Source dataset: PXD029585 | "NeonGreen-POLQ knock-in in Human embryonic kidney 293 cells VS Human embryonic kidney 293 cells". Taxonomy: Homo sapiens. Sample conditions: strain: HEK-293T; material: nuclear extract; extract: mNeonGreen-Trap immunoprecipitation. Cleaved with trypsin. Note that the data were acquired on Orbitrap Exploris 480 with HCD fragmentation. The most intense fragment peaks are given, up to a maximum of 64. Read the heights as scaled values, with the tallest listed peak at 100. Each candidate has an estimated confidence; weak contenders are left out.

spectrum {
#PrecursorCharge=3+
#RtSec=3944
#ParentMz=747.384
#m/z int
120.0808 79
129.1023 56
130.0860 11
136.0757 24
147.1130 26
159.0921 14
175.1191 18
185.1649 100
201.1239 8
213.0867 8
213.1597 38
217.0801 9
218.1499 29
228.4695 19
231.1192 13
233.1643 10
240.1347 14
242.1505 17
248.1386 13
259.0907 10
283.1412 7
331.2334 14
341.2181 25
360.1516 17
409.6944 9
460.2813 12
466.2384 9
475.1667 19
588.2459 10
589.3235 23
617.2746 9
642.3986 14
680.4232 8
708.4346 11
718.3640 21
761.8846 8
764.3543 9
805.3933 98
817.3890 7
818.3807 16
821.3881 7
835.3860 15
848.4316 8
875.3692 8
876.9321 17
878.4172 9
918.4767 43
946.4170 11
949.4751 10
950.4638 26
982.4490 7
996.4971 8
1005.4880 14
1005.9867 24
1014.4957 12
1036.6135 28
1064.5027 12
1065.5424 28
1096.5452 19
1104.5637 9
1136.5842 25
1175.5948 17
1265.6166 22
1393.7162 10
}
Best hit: VLQFTEEKEAFISEEEIAK
Est. probability: 0.99
Lower-ranked matches: none found
Molecular formula: C101H158N22O35; Theoretical neutral mass: 2239.1260 Da; Backbone bonds with an ion: 14 of 18; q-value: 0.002; Source protein: Chromosome alignment-maintaining phosphoprotein 1 (CHAMP1, Q96JM3); Protein's organism: Homo sapiens; Precursor neutral mass: 2239.130 Da; Residues the ladder does not order: V1-L2, T5-E7
Marked peaks:
y1 +K	147.1130
y2 +A	218.1499
y3 +I	331.2334
y4 +E	460.2813
y7 +SEE	805.3933
y8 +I	918.4767
y9 +F	1065.5424
y10 +A	1136.5842
y11 +E	1265.6166
y12 +K	1393.7162
y15^2 +TEE	876.9321
y16^2 +F	950.4638
y17^2 +Q	1014.4957
b2 +VL	213.1597
b3 +Q	341.2181
b9	1104.5637
b10 +A	1175.5948
b13^2 +FIS	761.8846
y1-H2O	129.1023
y1-NH3	130.0860
y2-NH3	201.1239
y17-H2O^2	1005.4880
y17-NH3^2	1005.9867
a2	185.1649
int(SE)	217.0801
int(LQ)	242.1505
int(EE)	259.0907
int(SEEE)	475.1667
immonium F	120.0808